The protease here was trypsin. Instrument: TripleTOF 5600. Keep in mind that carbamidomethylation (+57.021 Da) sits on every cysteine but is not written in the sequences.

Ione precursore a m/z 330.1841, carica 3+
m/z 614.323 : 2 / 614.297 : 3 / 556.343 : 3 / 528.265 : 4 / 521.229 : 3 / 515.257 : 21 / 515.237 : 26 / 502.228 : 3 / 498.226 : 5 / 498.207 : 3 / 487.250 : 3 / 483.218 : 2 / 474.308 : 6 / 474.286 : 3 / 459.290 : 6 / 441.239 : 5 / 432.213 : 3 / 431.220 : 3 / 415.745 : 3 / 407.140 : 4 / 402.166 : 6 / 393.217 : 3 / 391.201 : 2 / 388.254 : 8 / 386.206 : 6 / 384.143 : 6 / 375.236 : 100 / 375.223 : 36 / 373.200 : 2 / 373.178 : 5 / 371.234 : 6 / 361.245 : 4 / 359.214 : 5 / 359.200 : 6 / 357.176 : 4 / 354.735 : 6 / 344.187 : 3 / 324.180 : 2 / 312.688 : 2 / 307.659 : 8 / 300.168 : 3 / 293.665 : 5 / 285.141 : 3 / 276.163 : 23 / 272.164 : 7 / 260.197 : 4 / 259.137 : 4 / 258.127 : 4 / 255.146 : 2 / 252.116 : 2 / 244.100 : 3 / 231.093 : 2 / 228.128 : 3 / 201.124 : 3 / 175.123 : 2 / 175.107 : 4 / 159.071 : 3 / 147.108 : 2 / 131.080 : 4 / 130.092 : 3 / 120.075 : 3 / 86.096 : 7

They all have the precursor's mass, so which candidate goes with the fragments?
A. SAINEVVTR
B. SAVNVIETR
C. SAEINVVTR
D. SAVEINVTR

Which one? A, SAINEVVTR.

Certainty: 99%
Assigned peaks: 375.236 -> y3; 515.237 -> b5; 276.163 -> y2; 86.096 -> Imm-L/I; 272.164 -> b3; 474.308 -> y4; 359.200 -> y6^2; 386.206 -> b4; 498.226 -> b5-NH3; 293.665 -> y5-NH3^2; 131.080 -> a2; 357.176 -> internal INE; 259.137 -> y2-NH3; 487.250 -> a5; 201.124 -> internal VT; 415.745 -> y7^2; 175.123 -> y1; 324.180 -> precursor-H2O^3; 614.323 -> b6